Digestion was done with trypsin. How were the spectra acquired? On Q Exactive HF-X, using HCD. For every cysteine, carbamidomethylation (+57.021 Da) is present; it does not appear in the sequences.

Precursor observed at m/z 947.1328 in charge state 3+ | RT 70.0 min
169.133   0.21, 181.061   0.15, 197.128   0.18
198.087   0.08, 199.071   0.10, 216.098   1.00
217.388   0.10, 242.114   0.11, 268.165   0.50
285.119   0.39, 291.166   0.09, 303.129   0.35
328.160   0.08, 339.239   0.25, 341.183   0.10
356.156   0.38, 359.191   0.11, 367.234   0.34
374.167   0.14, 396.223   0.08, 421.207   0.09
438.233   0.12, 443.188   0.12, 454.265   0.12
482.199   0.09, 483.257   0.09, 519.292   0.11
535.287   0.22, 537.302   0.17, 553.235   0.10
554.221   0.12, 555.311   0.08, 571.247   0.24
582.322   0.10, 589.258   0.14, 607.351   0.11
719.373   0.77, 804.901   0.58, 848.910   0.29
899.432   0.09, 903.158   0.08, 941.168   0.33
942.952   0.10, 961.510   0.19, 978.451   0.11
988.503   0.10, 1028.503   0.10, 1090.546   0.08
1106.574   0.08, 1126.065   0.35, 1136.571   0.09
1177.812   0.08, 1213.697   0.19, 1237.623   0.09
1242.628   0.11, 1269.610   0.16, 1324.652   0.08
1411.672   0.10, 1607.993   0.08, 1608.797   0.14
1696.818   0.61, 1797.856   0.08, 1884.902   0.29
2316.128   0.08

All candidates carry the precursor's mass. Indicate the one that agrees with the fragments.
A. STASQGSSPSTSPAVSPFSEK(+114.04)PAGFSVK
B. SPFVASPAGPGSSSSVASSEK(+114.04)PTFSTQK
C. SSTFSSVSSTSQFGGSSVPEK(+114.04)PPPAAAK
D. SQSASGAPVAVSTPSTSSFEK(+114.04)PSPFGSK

Select D (SQSASGAPVAVSTPSTSSFEK(+114.04)PSPFGSK).

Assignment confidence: 99%
Fragment annotation:
int PV-CO: 169.133
int PV: 197.128
b2-H2O: 198.087
b2-NH3: 199.071
b2: 216.098
int APV: 268.165
b3-H2O: 285.119
y3: 291.166
b3: 303.129
b4-H2O: 356.156
int AVST: 359.191
int PVAV: 367.234
b4: 374.167
y4-NH3: 421.207
y4: 438.233
b5-H2O: 443.188
int PVAVS: 454.265
y5: 535.287
int PVAVST: 555.311
b7-H2O: 571.247
b7: 589.258
y7: 719.373
y15^2+: 848.910
y16^2+: 899.432
y17^2+: 942.952
y8: 961.510
y9: 1090.546
y21^2+: 1126.065
y10: 1237.623
y11: 1324.652
y12: 1411.672
y15: 1696.818
y16: 1797.856
y17: 1884.902